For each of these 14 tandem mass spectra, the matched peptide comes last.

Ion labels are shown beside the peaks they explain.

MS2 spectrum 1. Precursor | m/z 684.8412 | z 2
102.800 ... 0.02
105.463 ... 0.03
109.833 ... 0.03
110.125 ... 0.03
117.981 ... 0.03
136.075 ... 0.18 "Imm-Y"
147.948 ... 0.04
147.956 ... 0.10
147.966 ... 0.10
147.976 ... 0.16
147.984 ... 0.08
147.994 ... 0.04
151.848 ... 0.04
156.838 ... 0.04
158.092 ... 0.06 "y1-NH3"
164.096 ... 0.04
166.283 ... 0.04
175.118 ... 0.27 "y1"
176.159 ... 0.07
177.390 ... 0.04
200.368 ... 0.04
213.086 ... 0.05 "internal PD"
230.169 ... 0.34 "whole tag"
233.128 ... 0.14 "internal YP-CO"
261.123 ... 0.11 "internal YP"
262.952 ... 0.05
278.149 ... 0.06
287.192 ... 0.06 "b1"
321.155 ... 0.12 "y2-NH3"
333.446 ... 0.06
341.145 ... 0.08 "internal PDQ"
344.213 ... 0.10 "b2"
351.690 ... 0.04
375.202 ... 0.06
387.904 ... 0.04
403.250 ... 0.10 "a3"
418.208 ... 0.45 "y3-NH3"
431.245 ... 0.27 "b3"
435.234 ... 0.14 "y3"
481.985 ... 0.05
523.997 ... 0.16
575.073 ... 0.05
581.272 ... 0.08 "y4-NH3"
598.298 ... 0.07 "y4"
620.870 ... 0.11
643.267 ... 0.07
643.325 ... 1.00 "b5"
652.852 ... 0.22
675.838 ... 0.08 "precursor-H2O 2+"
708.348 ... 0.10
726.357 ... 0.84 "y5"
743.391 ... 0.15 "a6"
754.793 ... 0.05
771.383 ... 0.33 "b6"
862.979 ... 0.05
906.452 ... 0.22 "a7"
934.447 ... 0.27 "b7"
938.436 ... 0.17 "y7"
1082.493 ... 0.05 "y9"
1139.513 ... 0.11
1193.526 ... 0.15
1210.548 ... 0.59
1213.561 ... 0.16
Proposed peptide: (tmt)-GGSPDQYPYR, confident
Calculated monoisotopic mass: 1367.6673 Da
Precursor error: +0.4 ppm
Order not fixed by the main ion series: P4-D5, P8-Y9

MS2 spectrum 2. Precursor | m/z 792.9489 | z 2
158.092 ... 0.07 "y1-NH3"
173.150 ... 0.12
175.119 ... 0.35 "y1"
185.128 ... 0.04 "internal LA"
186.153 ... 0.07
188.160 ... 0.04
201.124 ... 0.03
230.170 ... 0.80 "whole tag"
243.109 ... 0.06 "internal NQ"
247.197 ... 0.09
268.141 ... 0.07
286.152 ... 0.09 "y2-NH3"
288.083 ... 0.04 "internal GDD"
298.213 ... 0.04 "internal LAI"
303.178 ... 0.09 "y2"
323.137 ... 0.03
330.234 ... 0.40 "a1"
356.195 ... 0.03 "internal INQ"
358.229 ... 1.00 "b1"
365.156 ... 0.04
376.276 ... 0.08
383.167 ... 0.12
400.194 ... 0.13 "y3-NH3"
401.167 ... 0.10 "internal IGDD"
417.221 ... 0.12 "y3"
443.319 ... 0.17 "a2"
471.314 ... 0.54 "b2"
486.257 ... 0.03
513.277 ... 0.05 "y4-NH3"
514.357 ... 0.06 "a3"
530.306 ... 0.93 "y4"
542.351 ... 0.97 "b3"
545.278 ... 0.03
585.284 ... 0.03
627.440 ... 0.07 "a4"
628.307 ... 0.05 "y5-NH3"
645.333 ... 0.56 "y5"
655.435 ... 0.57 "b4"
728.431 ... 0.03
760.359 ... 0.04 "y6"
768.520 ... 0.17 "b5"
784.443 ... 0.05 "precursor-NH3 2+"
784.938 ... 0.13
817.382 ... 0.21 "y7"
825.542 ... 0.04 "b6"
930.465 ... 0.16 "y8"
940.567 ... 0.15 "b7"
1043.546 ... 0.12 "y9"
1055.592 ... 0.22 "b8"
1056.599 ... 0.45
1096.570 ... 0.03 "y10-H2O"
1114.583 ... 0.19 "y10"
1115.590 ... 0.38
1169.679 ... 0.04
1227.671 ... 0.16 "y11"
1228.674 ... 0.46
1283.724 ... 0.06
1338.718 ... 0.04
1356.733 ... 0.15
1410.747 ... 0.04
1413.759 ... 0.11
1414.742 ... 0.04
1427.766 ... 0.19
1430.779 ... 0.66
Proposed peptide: (tmt)-QLAIIGDDINQR, confident
Calculated monoisotopic mass: 1583.8834 Da
Precursor error: -0.1 ppm
Order not fixed by the main ion series: none

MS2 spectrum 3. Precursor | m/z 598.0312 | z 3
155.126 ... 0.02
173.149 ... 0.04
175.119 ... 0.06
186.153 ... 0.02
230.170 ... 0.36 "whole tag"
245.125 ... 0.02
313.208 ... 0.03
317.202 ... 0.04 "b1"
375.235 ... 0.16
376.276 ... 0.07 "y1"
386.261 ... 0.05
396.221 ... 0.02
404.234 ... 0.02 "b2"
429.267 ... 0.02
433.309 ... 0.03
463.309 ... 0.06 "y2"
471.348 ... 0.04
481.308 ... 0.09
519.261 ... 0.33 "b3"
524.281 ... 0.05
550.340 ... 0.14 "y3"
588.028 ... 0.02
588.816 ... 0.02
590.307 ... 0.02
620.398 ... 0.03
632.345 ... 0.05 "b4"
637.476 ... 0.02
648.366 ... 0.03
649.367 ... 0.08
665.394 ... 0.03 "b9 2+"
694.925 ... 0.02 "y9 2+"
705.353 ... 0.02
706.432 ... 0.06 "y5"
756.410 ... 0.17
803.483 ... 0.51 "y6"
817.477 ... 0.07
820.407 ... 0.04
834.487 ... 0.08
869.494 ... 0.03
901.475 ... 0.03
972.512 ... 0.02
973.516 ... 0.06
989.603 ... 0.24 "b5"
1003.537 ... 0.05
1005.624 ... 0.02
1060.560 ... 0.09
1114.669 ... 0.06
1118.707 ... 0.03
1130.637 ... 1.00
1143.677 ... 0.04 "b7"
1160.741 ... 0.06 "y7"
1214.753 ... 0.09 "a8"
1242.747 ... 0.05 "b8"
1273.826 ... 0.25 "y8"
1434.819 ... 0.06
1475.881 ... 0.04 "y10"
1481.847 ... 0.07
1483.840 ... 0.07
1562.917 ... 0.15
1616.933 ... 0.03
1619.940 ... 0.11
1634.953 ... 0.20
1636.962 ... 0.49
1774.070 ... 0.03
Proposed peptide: (tmt)-SSDIK(tmt)PGVSSK(tmt), confident
Calculated monoisotopic mass: 1791.0710 Da
Precursor error: +0.4 ppm
Order not fixed by the main ion series: none

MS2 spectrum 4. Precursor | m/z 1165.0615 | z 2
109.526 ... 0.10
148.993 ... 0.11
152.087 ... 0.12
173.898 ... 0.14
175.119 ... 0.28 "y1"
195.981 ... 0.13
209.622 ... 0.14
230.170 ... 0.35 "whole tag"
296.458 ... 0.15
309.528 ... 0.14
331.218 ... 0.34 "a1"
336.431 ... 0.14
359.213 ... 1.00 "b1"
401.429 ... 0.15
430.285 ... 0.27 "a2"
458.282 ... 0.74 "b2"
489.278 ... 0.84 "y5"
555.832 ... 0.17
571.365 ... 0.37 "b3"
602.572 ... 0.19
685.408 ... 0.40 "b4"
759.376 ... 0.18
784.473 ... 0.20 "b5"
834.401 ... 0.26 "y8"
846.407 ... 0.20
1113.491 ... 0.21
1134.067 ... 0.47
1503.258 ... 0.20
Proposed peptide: (tmt)-EVLNVFGNDYDTEDGTGVR, probable
Calculated monoisotopic mass: 2328.1073 Da
Precursor error: +0.5 ppm
Order not fixed by the main ion series: F6-D11, T12-D14, G15-V18

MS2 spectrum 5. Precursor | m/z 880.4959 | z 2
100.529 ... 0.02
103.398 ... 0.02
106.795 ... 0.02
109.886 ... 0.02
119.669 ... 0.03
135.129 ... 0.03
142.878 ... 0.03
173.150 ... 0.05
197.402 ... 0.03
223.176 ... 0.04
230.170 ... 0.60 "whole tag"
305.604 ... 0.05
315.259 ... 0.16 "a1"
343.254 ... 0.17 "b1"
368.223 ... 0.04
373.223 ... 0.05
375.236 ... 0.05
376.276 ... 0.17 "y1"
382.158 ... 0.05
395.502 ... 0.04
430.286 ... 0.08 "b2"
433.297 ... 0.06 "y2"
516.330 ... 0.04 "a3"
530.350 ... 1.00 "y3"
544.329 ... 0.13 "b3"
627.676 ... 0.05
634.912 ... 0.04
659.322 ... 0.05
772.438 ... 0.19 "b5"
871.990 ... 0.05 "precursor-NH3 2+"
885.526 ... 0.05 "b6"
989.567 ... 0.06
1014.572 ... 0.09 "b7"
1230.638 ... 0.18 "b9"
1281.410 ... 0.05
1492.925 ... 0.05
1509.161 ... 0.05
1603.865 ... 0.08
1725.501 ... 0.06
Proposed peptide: (tmt)-ISNLDLETDPGK(tmt), confident
Calculated monoisotopic mass: 1758.9769 Da
Precursor error: +0.2 ppm
Order not fixed by the main ion series: L4-D5, T8-D9

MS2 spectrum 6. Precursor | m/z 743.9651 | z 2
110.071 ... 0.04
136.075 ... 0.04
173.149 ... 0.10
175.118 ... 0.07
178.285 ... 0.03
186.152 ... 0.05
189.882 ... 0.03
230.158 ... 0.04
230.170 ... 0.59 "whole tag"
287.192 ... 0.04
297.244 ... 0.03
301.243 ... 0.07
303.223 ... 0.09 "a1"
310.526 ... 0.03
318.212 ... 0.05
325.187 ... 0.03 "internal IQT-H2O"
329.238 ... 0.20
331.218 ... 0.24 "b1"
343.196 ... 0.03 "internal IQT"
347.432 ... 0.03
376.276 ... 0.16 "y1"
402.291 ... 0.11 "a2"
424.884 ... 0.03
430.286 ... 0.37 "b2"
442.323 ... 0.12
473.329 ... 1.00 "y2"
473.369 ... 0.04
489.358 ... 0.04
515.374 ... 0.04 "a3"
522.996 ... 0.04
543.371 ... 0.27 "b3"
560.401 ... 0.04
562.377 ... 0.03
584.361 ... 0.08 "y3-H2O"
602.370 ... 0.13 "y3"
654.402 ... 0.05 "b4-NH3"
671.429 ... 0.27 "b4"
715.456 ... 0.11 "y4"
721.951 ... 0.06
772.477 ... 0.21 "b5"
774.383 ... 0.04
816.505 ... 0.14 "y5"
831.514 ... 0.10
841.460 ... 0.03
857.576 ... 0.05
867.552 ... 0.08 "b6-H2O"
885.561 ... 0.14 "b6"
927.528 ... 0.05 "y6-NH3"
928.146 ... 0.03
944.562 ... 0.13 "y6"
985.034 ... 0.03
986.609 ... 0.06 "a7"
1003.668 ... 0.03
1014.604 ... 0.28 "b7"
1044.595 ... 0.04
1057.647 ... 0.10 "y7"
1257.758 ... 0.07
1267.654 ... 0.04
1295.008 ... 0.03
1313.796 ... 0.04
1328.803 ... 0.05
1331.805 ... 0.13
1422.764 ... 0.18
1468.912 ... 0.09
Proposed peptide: (tmt)-TVIQTLEPK(tmt), confident
Calculated monoisotopic mass: 1485.9172 Da
Precursor error: -1.1 ppm
Order not fixed by the main ion series: none

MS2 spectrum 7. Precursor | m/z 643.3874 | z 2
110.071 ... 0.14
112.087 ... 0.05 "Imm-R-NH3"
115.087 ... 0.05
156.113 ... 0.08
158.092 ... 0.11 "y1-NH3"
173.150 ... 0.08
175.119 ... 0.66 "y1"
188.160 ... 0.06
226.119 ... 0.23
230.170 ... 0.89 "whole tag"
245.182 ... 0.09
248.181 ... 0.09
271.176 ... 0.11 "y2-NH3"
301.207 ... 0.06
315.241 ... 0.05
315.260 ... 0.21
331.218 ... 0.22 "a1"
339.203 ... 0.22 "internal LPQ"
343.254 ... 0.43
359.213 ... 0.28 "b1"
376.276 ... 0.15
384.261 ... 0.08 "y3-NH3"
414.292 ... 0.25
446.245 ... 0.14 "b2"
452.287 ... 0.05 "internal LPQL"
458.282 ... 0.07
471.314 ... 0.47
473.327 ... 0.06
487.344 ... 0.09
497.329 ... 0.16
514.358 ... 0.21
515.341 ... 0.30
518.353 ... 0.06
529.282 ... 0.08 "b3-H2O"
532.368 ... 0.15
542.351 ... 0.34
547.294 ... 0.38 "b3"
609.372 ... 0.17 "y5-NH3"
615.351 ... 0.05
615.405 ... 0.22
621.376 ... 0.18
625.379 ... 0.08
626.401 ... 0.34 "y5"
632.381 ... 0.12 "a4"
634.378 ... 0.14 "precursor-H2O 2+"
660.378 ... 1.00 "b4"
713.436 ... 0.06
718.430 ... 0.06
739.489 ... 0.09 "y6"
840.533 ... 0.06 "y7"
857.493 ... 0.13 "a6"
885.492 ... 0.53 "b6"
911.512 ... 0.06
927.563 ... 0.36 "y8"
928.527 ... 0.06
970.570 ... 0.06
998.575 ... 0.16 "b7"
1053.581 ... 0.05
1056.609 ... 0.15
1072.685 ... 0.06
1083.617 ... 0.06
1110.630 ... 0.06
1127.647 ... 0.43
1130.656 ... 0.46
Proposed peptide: (tmt)-ESTLPQLLR, confident
Calculated monoisotopic mass: 1284.7604 Da
Precursor error: -0.2 ppm
Order not fixed by the main ion series: P5-Q6

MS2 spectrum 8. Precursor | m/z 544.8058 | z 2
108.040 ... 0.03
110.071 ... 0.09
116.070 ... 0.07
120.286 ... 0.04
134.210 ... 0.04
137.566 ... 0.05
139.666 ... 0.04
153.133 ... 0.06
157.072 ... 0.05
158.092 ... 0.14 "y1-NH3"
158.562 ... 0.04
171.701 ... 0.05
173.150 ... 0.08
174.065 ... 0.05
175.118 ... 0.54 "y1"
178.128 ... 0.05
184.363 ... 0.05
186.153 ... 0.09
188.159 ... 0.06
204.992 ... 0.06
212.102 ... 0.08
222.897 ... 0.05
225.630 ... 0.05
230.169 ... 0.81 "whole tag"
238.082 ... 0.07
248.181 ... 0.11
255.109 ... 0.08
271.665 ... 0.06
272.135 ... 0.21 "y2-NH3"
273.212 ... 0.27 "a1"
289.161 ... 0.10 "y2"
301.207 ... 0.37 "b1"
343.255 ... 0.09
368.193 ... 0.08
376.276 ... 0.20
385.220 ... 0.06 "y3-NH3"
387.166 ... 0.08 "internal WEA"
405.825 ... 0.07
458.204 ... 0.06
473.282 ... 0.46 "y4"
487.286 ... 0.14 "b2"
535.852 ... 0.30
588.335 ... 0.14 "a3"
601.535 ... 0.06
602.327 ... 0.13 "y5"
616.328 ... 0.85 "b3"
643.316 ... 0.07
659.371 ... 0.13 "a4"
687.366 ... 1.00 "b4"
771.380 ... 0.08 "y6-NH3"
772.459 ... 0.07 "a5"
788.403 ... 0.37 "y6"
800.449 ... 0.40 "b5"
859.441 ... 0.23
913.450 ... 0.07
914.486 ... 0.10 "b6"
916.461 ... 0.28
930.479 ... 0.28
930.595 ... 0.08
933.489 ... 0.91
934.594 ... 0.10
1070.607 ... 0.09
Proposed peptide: (tmt)-AWEALNR, confident
Calculated monoisotopic mass: 1087.5977 Da
Precursor error: -0.6 ppm
Order not fixed by the main ion series: none

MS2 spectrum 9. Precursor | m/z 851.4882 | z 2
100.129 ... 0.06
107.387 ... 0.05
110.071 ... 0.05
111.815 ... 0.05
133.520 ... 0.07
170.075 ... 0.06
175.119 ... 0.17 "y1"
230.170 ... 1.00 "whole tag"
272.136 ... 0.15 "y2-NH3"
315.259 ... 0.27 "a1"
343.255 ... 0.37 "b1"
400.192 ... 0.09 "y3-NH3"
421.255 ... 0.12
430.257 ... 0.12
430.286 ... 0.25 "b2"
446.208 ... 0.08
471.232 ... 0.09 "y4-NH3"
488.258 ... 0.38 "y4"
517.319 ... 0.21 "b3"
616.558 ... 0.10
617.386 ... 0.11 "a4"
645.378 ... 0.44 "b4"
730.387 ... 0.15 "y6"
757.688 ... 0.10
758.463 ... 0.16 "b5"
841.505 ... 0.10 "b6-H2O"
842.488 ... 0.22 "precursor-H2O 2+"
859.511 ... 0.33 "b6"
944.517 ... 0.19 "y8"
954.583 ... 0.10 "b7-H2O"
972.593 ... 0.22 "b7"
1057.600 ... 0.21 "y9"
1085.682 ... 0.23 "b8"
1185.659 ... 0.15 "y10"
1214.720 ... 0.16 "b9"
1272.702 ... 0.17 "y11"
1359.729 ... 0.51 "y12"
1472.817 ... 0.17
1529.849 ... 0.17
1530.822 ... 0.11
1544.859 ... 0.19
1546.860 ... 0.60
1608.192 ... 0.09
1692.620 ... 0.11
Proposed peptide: (tmt)-LSSQITLLEAQNR, confident
Calculated monoisotopic mass: 1700.9624 Da
Precursor error: -0.3 ppm
Order not fixed by the main ion series: A10-N12

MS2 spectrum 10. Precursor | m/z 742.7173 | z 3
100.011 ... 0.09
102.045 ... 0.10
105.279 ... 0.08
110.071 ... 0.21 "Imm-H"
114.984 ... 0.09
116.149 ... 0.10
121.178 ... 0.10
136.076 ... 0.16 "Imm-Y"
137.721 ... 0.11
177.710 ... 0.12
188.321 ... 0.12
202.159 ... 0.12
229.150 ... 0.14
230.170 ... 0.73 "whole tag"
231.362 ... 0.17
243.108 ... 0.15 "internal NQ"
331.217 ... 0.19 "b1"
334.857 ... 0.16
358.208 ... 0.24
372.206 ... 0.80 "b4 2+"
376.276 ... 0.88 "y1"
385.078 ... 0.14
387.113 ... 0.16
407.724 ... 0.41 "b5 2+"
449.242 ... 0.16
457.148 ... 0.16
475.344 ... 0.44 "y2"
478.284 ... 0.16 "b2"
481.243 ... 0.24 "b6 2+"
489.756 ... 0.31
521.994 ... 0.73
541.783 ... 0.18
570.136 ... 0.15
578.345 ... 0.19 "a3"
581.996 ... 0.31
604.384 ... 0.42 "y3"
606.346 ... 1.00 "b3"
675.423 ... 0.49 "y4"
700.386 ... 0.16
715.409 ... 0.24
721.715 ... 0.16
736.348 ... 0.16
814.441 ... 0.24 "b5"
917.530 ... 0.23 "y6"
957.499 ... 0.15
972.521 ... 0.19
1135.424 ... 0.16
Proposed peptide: (tmt)-TFQHAM(ox)QGYNQAEVK(tmt), confident
Calculated monoisotopic mass: 2225.1305 Da
Precursor error: -0.2 ppm
Order not fixed by the main ion series: Q7-Y9, N10-Q11

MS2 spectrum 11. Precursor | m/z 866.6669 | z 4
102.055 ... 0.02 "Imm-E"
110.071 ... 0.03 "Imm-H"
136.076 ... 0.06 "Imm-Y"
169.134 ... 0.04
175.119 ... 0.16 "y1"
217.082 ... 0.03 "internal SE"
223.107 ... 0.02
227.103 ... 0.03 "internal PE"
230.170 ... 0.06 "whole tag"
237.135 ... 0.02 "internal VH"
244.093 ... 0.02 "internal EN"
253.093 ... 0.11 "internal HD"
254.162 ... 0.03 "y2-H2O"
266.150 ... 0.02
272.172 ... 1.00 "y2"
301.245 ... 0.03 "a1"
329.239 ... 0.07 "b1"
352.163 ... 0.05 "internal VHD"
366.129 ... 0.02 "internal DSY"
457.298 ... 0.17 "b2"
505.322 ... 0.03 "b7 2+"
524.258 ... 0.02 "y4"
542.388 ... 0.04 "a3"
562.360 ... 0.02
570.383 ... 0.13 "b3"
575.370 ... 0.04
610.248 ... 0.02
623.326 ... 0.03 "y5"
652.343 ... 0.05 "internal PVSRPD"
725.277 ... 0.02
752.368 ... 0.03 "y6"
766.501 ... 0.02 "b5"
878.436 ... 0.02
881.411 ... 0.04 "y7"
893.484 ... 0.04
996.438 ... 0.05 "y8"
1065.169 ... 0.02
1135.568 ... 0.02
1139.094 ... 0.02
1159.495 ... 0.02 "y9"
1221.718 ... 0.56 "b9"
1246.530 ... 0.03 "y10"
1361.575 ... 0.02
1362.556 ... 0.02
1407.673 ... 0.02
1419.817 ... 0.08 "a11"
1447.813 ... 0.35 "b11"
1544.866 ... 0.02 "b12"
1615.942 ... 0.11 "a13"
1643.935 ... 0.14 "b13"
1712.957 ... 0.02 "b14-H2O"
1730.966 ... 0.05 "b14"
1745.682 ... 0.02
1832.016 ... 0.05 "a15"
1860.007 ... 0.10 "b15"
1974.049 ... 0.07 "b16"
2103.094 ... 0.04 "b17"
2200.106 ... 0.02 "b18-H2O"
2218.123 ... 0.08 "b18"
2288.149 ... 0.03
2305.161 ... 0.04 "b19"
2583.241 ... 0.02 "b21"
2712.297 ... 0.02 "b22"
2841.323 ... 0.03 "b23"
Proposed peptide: (tmt)-VQIPVSRPDPEPVSENEDSYDEEVHDPR, confident
Calculated monoisotopic mass: 3462.6378 Da
Precursor error: +0.2 ppm
Order not fixed by the main ion series: P4-V5, S6-R7, P8-D9, P10-E11, H25-D26

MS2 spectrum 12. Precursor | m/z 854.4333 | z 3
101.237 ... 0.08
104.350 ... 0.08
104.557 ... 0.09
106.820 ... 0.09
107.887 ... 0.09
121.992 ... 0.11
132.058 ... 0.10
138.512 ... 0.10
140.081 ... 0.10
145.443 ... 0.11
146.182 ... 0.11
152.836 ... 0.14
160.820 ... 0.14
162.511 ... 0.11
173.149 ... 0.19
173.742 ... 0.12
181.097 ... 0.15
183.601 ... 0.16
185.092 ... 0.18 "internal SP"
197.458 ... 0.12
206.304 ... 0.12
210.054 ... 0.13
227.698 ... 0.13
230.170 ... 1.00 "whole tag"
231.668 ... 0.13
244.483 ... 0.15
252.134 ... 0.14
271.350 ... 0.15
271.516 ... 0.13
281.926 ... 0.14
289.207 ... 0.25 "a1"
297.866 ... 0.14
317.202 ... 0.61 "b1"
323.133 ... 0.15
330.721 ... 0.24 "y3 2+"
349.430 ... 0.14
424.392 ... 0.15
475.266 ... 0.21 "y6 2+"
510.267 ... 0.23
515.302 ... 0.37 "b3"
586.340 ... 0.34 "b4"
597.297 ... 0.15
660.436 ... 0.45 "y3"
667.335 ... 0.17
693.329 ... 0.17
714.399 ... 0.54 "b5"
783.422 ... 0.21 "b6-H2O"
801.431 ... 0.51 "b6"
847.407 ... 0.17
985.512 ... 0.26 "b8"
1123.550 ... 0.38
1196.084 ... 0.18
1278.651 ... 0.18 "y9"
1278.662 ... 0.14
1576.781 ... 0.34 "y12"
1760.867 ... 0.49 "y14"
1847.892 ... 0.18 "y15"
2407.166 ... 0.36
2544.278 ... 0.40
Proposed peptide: (tmt)-SPTAQSPSPSNEAESSDQK(tmt)R, probable
Calculated monoisotopic mass: 2560.2771 Da
Precursor error: +0.4 ppm
Order not fixed by the main ion series: P2-T3, P7-S8, P9-N11, E12-E14, S15-D17, Q18-R20

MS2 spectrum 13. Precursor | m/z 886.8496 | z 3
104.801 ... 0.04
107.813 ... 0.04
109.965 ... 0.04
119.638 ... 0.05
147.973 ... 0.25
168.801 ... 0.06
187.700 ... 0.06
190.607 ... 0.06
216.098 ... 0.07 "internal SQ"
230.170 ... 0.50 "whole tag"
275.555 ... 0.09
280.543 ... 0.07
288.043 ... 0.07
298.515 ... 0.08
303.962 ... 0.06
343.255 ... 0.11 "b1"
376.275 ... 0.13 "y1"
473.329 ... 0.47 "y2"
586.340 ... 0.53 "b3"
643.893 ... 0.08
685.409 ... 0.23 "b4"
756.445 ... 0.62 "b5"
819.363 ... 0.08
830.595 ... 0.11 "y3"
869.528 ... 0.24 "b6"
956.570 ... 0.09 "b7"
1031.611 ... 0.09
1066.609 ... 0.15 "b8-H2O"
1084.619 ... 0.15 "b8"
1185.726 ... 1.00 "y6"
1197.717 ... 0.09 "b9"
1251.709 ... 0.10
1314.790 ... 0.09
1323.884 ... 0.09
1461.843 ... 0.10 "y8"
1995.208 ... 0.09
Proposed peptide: (tmt)-LQDVAISQLFEPEEK(tmt)PK(tmt), confident
Calculated monoisotopic mass: 2657.5249 Da
Precursor error: +0.8 ppm
Order not fixed by the main ion series: Q2-D3, F10-E11, P12-E14

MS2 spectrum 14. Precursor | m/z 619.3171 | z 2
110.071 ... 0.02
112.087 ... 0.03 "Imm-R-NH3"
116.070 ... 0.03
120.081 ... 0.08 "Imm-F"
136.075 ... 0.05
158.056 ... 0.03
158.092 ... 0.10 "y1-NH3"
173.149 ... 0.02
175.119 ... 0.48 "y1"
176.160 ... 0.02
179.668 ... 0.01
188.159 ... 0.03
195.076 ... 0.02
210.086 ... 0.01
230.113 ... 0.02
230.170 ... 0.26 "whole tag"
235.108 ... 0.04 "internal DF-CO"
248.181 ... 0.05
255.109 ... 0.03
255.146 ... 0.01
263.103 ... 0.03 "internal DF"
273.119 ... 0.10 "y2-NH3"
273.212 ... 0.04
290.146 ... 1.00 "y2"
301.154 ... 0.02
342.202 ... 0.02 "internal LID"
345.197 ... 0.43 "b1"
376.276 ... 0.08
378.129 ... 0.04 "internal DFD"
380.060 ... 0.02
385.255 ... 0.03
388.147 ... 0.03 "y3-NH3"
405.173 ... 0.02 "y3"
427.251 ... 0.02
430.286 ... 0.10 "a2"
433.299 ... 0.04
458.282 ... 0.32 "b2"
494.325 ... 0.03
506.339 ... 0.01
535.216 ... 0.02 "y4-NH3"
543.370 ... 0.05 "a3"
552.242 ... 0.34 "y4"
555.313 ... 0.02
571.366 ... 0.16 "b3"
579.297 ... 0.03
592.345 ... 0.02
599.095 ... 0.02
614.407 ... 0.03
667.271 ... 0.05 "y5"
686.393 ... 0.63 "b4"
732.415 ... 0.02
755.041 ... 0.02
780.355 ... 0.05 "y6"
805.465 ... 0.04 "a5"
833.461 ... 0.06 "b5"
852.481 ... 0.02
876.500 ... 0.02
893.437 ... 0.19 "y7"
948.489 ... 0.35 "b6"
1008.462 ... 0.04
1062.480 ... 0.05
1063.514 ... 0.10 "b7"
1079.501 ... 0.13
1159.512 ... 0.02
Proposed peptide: (tmt)-DLIDFDDR, confident
Calculated monoisotopic mass: 1236.6189 Da
Precursor error: +0.6 ppm
Order not fixed by the main ion series: none

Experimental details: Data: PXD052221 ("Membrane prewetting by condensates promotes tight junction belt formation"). The sample was prepared from Canis lupus familiaris. The peptides come from proteins digested with trypsin. Data acquired on Orbitrap Fusion Lumos.